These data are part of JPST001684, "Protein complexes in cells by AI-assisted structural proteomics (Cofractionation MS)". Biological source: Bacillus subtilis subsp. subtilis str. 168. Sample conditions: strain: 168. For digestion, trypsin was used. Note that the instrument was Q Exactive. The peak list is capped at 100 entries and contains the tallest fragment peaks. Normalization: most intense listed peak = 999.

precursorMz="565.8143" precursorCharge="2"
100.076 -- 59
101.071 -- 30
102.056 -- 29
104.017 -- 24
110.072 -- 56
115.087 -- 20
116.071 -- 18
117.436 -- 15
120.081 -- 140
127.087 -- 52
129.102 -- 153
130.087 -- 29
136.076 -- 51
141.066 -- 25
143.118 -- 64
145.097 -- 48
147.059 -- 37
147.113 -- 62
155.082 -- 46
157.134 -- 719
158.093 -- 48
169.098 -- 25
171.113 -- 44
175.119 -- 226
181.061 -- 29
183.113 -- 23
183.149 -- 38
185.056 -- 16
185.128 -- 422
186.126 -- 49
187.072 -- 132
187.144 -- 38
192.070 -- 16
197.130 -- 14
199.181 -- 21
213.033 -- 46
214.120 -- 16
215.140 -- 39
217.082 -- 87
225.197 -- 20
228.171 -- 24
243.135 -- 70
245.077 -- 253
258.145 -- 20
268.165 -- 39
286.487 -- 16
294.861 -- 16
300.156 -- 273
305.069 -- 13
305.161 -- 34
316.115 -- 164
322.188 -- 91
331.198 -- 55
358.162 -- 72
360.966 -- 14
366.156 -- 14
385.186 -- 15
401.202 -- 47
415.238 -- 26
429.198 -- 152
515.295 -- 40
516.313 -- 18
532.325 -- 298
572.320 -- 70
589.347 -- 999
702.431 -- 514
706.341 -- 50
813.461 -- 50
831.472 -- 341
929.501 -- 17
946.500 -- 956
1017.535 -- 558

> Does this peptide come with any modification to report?
No, none.

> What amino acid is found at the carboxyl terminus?
Residue: arginine (R).

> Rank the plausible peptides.
1) IADELGPIFR - 0.99

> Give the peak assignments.
immonium E 102.056 | immonium F 120.081 | GP-28 internal 127.087 | LG-28 internal 143.118 | GP internal 155.082 | a2 157.134 | y1-17 158.093 | LG internal 171.113 | y1 175.119 | b2 185.128 | AD internal 187.072 | EL-28 internal 215.140 | DE-28 internal 217.082 | EL internal 243.135 | DE internal 245.077 | LGP internal 268.165 | b3 300.156 | y2-17 305.161 | ADE internal 316.115 | y2 322.188 | DEL internal 358.162 | a4 401.202 | b4 429.198 | y4-17 515.295 | y4 532.325 | y5-17 572.320 | y5 589.347 | y6 702.431 | y7-18 813.461 | y7 831.472 | y8 946.500 | y9 1017.535

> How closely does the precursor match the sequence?
That is an error of +0.8 ppm, since the calculated m/z is 565.8139.